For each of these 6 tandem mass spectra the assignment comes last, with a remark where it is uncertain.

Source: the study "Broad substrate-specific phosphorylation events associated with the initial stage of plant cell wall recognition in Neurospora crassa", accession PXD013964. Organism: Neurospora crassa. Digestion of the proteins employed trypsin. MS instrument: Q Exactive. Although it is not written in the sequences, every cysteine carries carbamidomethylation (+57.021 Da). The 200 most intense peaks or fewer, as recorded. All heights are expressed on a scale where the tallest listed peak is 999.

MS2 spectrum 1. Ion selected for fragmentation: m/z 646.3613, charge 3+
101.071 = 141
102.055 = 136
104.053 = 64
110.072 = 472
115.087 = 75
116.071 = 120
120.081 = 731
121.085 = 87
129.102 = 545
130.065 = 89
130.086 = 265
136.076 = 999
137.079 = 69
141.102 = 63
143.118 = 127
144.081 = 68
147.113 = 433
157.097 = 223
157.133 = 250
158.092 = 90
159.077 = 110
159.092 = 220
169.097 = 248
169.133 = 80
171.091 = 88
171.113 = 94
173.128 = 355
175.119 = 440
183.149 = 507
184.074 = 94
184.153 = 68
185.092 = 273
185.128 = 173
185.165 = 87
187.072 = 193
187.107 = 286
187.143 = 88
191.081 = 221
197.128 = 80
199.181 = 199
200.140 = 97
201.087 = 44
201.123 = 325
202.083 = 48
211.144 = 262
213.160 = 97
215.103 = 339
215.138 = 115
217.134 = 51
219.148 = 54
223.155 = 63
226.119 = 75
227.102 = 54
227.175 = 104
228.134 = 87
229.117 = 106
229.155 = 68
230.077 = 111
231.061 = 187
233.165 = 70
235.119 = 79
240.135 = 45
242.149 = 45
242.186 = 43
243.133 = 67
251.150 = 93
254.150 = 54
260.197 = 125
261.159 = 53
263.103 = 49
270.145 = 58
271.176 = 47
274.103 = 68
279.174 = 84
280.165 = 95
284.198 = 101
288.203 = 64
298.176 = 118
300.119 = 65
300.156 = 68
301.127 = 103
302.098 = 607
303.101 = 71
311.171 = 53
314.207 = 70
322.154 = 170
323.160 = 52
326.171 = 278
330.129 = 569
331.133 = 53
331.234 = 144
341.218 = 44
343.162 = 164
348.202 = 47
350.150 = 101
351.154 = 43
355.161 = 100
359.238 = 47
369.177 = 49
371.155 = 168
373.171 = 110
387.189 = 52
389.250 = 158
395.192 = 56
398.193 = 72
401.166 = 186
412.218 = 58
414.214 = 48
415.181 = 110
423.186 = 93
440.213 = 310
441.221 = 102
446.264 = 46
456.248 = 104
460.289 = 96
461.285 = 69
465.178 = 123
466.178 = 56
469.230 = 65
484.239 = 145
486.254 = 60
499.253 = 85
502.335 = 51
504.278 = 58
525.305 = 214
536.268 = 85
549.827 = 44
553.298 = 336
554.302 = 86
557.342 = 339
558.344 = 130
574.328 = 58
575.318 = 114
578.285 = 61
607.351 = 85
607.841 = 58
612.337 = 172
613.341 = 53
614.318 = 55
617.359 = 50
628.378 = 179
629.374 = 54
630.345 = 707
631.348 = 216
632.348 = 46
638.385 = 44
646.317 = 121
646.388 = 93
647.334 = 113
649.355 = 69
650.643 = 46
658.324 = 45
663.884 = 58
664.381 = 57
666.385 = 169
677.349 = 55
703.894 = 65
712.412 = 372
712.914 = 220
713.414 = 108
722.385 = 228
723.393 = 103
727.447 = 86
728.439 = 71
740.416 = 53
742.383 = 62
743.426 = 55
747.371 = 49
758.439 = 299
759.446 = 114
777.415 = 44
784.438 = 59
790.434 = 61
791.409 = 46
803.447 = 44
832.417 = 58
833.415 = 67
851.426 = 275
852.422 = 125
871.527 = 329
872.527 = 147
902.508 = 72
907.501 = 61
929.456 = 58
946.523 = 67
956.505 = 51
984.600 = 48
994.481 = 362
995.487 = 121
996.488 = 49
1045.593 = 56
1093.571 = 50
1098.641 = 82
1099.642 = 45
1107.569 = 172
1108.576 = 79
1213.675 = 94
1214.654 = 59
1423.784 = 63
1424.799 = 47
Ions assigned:
y1	147.113
y2	260.197
y3	331.234
y4	446.264
y6	630.345
y7	758.439
y8	871.527
y9	984.600
y10	1098.641
y10²⁺	549.827
y11	1213.675
y11²⁺	607.351
y12²⁺	663.884
y13²⁺	712.412
b2	215.103
b3	330.129
b4	401.166
y1-H2O	129.102
y1-NH3	130.086
y2-H2O	242.186
y3-NH3	314.207
y6-H2O	612.337
y13-NH3²⁺	703.894
a2	187.107
a4	373.171
SDA internal	274.103
PSD internal	300.119
DAL internal	300.156
DDA internal	302.098
PLD internal	326.171
NII internal	341.218
LDN internal	343.162
PSDA internal	371.155
SDAL internal	387.189
DDAL internal	415.181
PLDN internal	440.213
LDNI internal	456.248
PSDAL internal	484.239
PLDNI internal	553.298
PLDNII internal	666.385
DDA internal+i	303.101
b3+i	331.133
PLDNI internal+i	554.302
y6-H2O+i	613.341
y6+i	631.348
y6+2i	632.348
y12²⁺+i	664.381
y13²⁺+i	712.914
y13²⁺+2i	713.414
y7+i	759.446
y8+i	872.527
y10+i	1099.642
Call: VDDALPLDNIIKPSDALK
Reliability: very strong, 99%
Backbone bonds with an ion: 15 of 17
From protein: Pyrimidine 5'-nucleotidase (NCU05264, Q7S8C1)
Residues whose order the peaks leave open: V1-D2, P13-S14

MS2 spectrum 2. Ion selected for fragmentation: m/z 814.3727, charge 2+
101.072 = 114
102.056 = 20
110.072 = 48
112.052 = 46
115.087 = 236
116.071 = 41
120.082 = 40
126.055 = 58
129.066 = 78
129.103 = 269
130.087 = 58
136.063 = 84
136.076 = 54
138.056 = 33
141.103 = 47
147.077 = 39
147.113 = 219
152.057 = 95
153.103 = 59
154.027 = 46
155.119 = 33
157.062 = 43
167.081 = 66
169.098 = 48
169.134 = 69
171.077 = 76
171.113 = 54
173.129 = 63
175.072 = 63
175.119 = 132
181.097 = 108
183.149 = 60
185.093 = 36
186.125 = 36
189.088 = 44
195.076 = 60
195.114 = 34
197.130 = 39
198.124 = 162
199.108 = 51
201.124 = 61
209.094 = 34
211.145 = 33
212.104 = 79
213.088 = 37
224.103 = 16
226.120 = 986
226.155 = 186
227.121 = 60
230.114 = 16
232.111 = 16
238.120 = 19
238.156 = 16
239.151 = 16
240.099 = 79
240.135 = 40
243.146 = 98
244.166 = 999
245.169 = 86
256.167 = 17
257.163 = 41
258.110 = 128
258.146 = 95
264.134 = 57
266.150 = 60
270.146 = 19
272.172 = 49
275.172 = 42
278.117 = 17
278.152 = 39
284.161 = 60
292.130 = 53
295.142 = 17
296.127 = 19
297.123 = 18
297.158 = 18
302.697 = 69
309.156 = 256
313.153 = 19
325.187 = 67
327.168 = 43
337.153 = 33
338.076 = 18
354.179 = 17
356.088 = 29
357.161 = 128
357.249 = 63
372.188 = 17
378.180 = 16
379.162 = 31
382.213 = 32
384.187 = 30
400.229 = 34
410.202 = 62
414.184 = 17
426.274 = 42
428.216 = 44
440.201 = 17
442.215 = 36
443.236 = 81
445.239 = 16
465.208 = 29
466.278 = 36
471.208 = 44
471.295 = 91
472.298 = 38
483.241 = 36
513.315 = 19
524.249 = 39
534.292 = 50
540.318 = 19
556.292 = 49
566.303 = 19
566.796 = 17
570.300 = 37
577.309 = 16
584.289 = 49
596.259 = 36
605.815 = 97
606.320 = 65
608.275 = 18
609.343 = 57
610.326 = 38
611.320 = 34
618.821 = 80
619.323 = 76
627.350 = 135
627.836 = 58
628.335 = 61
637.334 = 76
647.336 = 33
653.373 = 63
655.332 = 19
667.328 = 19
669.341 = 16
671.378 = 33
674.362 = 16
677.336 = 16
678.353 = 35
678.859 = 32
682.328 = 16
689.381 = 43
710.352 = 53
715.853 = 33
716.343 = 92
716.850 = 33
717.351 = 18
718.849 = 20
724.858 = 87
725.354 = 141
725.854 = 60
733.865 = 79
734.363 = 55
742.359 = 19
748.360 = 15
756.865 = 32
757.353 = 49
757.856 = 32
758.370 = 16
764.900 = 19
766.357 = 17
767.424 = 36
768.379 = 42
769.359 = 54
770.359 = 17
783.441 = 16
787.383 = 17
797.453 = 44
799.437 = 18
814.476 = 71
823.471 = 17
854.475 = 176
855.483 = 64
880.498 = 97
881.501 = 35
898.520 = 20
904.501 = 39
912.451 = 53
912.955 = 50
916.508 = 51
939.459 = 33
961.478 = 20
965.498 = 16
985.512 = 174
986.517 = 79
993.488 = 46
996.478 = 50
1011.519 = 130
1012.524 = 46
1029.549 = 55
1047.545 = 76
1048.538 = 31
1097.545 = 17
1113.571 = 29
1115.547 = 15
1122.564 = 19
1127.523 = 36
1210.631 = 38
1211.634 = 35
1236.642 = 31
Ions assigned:
y1	147.113
y2	244.166
y3	357.249
y7	689.381
y10	916.508
y11	1047.545
b2	175.072
b3	356.088
y1-H2O	129.103
y1-NH3	130.087
y2-H2O	226.155
y4-H2O	426.274
y7-H2O	671.378
y11-H2O	1029.549
y13-H2O²⁺	627.836
y14-H3PO4²⁺	678.353
b2-H2O	157.062
b3-H3PO4	258.110
b3-H2O	338.076
a2	147.077
GIS-H2O internal	240.135
GIS internal	258.146
PQM internal	357.161
PQMGGI internal	584.289
immonium Q	101.072
y2+i	245.169
y13-H2O²⁺+i	628.335
y14-H3PO4²⁺+i	678.859
Call: SST[Phospho]PQMGGISGTSIPK
Reliability: weak, 60%
Other candidates: SSTPQMGGISGTS[Phospho]IPK (very weak, 30%)
From protein: Uncharacterized protein (NCU08695, Q7S855)

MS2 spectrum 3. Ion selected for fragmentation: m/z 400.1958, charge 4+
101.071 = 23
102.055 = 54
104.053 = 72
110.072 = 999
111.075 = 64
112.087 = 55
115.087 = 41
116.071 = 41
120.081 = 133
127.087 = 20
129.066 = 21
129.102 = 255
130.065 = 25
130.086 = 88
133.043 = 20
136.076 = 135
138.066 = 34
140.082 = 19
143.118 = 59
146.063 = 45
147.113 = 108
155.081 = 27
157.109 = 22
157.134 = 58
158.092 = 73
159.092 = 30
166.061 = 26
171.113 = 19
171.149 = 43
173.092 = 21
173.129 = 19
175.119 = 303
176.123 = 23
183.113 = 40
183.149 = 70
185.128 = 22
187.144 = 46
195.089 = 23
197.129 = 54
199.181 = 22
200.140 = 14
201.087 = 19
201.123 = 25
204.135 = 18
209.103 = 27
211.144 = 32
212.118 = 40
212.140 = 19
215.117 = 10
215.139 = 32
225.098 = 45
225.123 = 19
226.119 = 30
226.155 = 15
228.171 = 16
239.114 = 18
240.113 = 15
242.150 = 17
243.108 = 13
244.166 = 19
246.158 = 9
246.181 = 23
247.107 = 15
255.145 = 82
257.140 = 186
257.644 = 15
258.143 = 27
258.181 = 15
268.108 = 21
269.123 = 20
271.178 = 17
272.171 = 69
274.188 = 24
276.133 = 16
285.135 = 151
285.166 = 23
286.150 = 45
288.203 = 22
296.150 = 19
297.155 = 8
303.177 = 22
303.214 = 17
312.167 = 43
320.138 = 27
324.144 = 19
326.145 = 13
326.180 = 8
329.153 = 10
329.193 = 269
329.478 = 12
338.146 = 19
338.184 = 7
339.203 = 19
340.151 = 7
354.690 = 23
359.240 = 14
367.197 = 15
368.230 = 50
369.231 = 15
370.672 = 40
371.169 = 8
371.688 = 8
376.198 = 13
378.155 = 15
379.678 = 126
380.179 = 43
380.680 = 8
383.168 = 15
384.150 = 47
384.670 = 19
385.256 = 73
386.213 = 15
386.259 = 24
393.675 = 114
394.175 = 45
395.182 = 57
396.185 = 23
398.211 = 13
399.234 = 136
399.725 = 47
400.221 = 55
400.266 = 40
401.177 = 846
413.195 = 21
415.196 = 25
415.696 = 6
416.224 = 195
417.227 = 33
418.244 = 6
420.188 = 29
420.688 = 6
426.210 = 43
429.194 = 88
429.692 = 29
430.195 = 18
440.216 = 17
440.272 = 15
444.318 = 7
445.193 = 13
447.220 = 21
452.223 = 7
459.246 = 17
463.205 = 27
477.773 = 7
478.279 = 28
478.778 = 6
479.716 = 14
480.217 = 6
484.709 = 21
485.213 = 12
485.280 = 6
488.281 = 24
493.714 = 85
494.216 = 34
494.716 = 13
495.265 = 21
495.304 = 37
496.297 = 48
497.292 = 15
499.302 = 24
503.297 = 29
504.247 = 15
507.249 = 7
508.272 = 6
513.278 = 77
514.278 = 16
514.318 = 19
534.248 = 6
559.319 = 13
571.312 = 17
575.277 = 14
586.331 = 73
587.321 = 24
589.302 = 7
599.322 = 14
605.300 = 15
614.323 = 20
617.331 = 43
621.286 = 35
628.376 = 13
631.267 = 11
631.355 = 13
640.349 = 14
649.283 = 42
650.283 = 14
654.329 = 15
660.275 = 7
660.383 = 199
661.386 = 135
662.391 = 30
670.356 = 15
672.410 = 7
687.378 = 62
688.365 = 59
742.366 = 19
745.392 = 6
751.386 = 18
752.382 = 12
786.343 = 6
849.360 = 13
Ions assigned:
y1	175.119
y2	272.171
y3	329.193
y4	416.224
y5	513.278
y5²⁺	257.140
b2	225.098
b3	326.145
b4	463.205
b5	649.283
b6	786.343
b6²⁺	393.675
b7²⁺	429.194
b8²⁺	493.714
b8³⁺	329.478
y1-H2O	157.109
y1-NH3	158.092
y2-NH3	255.145
y3-NH3	312.167
y4-H2O	398.211
y5-H2O	495.265
b4-H2O	445.193
b5-H2O	631.267
b6-H2O²⁺	384.670
b7-H2O²⁺	420.188
b8-H2O²⁺	484.709
b9-H2O²⁺	534.248
a5	621.286
GP-CO internal	127.087
GP internal	155.081
AE-CO internal	173.092
VP internal	197.129
AE internal	201.087
HA internal	209.103
TH internal	239.114
HW-CO internal	296.150
HAE-H2O internal	320.138
HW internal	324.144
HAE internal	338.146
WHA internal	395.182
immonium E	102.055
immonium H	110.072
immonium R-NH3	112.087
immonium W	159.092
immonium H+i	111.075
y1+i	176.123
y5²⁺+i	257.644
HW-CO internal+i	297.155
b6²⁺+i	394.175
WHA internal+i	396.185
y4+i	417.227
b7-H2O²⁺+i	420.688
b7²⁺+i	429.692
b7²⁺+2i	430.195
b8-H2O²⁺+i	485.213
b8²⁺+i	494.216
b8²⁺+2i	494.716
y5+i	514.278
b5+i	650.283
Call: HSTHWHAEVPSGPR
Reliability: very strong, 99%
Backbone bonds with an ion: 12 of 13
From protein: Hexose transporter HXT13 (NCU01633, Q1K4S3)
Residues whose order the peaks leave open: H1-S2

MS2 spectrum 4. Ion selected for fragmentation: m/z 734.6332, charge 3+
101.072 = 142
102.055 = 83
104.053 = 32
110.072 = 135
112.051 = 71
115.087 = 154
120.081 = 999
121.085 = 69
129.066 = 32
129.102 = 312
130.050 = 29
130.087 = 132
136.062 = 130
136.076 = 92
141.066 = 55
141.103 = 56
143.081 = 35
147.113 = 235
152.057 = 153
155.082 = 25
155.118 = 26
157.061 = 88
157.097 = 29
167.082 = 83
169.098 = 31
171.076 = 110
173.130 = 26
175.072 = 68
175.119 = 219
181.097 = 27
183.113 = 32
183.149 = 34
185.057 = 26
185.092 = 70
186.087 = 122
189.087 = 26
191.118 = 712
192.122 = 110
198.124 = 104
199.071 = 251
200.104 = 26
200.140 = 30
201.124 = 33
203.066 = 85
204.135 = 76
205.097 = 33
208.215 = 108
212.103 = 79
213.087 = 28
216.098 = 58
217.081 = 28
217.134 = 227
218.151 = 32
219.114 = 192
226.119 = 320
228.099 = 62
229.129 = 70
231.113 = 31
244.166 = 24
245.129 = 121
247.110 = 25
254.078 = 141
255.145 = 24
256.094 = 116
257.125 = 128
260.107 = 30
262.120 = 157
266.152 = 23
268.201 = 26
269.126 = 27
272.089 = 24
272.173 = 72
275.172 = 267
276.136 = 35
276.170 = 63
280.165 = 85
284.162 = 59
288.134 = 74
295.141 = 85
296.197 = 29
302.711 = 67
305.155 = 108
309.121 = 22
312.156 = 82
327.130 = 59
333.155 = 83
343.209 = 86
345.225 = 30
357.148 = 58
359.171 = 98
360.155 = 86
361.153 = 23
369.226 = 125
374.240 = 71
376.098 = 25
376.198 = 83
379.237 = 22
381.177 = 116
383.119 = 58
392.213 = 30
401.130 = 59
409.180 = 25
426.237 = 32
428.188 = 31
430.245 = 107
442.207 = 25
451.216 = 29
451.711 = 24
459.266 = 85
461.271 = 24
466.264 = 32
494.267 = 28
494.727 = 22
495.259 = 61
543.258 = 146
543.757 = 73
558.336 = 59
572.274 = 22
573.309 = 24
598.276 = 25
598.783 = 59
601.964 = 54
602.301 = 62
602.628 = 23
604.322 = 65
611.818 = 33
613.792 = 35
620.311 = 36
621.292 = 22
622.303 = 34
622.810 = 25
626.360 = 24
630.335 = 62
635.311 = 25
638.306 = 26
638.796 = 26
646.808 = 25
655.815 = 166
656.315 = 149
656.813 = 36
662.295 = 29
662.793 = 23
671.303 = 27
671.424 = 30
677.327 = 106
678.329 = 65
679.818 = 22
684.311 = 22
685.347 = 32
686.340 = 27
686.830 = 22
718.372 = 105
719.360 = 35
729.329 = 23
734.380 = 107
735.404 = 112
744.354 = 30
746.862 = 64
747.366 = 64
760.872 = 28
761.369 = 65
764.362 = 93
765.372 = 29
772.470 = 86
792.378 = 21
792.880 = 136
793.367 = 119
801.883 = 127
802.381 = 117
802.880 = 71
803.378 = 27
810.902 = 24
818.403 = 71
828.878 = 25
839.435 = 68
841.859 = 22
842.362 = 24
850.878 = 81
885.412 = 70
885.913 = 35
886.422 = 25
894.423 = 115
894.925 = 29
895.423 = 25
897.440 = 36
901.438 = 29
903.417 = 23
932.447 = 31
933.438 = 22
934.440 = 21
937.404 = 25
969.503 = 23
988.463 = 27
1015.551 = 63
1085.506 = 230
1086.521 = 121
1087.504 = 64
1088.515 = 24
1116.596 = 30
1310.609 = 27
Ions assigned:
y1	147.113
y2	204.135
y4	392.213
y6	620.311
y7	677.327
y8	764.362
y9²⁺	451.216
y10	988.463
y10²⁺	494.727
y11	1085.506
y11²⁺	543.258
y13	1310.609
y13²⁺	655.815
b2	203.066
y1-H2O	129.102
y1-NH3	130.087
y9-H2O²⁺	442.207
y12-H2O²⁺	598.276
y13-H2O²⁺	646.808
y15-H3PO4²⁺	746.862
b2-H2O	185.057
b3-H3PO4	272.089
b4-H3PO4	401.130
a2	175.072
immonium Q	101.072
immonium E	102.055
immonium M	104.053
immonium H	110.072
y11²⁺+i	543.757
y13²⁺+i	656.315
y13²⁺+2i	656.813
y7+i	678.329
y15-H3PO4²⁺+i	747.366
y8+i	765.372
Call: DSS[Phospho]EIS[Phospho]LPQPSHSGPMSTGK
Reliability: strong, 85%
Other candidates: DS[Phospho]SEIS[Phospho]LPQPSHSGPMSTGK (very weak, 5%)
Backbone bonds with an ion: 11 of 19
From protein: Adenylate cyclase (cr-1, Q01631)
Residues whose order the peaks leave open: D1-S2, S3-L7, P8-Q9, P15-M16, S17-T18

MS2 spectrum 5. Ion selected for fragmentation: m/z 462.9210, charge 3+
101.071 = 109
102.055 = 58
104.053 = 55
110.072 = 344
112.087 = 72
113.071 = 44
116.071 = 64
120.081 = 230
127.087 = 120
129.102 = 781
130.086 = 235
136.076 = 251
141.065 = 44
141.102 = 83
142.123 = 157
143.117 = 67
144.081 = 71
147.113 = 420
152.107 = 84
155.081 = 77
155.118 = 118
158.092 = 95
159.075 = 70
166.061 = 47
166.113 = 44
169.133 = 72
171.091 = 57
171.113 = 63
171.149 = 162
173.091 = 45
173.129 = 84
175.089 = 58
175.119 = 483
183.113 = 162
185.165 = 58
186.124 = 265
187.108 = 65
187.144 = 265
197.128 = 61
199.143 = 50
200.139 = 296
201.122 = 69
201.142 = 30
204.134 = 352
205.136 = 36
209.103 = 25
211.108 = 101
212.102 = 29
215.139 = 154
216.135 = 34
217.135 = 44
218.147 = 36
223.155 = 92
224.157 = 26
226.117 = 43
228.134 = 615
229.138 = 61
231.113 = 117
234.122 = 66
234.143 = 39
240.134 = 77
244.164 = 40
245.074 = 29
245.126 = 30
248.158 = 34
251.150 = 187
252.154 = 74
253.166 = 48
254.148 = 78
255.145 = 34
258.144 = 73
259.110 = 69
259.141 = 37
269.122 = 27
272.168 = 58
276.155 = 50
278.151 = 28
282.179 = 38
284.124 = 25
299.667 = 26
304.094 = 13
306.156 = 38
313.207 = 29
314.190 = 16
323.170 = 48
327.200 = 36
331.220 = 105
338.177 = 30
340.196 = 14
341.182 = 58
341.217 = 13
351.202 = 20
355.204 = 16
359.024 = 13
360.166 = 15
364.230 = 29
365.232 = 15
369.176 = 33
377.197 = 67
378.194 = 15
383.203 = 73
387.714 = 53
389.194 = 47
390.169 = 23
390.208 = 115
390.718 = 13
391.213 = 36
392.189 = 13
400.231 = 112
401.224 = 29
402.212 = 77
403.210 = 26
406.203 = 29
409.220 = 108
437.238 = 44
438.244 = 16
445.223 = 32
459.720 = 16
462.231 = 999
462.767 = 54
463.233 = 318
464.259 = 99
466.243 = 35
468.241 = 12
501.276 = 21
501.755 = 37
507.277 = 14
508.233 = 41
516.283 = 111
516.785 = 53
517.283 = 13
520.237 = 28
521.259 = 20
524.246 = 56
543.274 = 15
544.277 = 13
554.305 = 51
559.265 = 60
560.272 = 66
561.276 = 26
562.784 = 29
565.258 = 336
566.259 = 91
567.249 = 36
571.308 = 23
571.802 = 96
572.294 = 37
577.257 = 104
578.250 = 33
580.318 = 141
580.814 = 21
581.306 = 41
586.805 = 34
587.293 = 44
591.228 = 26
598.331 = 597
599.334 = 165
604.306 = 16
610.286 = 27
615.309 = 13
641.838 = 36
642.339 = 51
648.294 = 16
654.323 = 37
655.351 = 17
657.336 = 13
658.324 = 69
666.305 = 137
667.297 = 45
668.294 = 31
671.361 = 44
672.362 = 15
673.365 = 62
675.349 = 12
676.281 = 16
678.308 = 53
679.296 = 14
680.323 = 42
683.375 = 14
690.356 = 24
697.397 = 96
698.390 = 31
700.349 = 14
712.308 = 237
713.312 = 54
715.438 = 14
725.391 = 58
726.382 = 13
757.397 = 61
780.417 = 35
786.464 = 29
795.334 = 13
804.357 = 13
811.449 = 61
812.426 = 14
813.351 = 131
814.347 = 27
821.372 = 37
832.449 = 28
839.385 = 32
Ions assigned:
y1	175.119
y2	331.220
y2²⁺	166.113
y6	675.349
y6²⁺	338.177
y7²⁺	387.714
y10²⁺	516.283
y11²⁺	580.318
b2	228.134
y1-NH3	158.092
y2-H2O	313.207
y2-NH3	314.190
y5-NH3	587.293
y6-H2O	657.336
y6-NH3	658.324
y7-NH3	757.397
y10-H2O²⁺	507.277
y11-H2O²⁺	571.308
y11-NH3²⁺	571.802
b2-NH3	211.108
a2	200.139
immonium Q	101.071
immonium R-NH3	112.087
a2+i	201.142
b2+i	229.138
y10²⁺+i	516.785
y10²⁺+2i	517.283
y11²⁺+i	580.814
Call: NLQGTVVASADRR
Reliability: strong, 90%
Backbone bonds with an ion: 6 of 12
From protein: Pre-mRNA-splicing factor cwc-24 (cwc-24, Q7SDY3)
Residues whose order the peaks leave open: N1-L2, G4-V6, A8-D11

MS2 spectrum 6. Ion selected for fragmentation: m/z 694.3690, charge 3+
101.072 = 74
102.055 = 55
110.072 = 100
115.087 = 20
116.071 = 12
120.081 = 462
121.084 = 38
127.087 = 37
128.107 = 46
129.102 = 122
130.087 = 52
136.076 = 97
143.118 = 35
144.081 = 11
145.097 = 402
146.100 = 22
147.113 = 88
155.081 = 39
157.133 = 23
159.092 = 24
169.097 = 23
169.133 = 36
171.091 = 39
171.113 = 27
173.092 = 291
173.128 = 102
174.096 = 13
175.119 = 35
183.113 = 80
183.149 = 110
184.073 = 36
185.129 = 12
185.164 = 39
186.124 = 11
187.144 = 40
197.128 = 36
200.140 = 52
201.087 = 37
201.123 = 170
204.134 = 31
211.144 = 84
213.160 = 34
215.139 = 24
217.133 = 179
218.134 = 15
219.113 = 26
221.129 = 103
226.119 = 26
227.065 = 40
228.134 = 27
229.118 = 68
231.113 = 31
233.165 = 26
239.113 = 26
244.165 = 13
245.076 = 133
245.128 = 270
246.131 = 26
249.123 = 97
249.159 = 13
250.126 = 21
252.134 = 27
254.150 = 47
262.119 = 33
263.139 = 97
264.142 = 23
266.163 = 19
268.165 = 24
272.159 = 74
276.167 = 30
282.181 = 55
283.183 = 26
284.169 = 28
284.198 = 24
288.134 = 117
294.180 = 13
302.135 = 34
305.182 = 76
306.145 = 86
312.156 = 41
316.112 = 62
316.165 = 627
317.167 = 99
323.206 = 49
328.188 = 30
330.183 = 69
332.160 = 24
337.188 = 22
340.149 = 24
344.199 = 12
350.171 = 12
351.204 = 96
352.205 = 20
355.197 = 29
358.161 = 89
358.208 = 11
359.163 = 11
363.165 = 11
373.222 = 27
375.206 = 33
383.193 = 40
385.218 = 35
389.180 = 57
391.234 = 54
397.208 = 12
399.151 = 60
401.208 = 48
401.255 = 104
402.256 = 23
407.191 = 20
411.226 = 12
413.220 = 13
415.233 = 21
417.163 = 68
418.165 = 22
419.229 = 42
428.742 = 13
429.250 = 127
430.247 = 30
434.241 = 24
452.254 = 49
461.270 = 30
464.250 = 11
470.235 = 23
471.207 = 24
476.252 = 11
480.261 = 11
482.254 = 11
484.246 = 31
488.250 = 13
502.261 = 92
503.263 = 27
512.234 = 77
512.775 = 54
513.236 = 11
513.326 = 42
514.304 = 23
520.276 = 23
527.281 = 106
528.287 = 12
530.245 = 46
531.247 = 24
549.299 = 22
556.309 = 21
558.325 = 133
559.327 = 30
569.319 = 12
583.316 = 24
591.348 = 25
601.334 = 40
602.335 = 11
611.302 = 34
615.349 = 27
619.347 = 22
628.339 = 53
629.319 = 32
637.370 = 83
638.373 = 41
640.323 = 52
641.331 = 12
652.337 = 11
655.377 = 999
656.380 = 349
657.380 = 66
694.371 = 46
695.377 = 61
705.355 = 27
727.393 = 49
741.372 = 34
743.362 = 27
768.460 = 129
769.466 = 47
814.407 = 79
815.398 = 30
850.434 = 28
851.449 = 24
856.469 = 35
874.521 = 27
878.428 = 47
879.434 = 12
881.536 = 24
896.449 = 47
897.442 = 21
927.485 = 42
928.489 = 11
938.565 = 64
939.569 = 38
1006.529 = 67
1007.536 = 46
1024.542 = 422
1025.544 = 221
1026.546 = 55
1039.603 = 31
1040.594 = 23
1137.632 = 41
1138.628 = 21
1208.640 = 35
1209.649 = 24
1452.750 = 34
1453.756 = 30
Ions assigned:
y1	147.113
y2	284.169
y3	385.218
y5	628.339
y6	743.362
y7	814.407
y8	927.485
y8²⁺	464.250
y9	1024.542
y9²⁺	512.775
y10	1137.632
y10²⁺	569.319
b2	173.092
b3	302.135
b4	417.163
b5	530.245
b6	629.319
y1-H2O	129.102
y1-NH3	130.087
y2-H2O	266.163
y9-H2O	1006.529
b2-H2O	155.081
b4-H2O	399.151
b5-H2O	512.234
b6-H2O	611.302
a2	145.097
p³⁺	694.371
ALP internal	282.181
AED internal	316.112
PFA internal	316.165
DLV internal	328.188
EDL-H2O internal	340.149
VPF internal	344.199
EDL internal	358.161
PLAD internal	397.208
VPFA internal	415.233
PFAL internal	429.250
immonium E	102.055
immonium H	110.072
immonium F	120.081
immonium F+i	121.084
a2+i	146.100
b2+i	174.096
PFA internal+i	317.167
EDL internal+i	359.163
b4+i	418.165
b5-H2O+i	513.236
b5+i	531.247
y8+i	928.489
y9-H2O+i	1007.536
y9+i	1025.544
y9+2i	1026.546
y10+i	1138.628
Call: TAEDLVPFALPLADDKTHK
Reliability: very strong, 99%
Backbone bonds with an ion: 14 of 18
From protein: H/ACA ribonucleoprotein complex subunit 2 (NCU08951, Q1K6L4)
Residues whose order the peaks leave open: T1-A2, P7-A9, D15-K16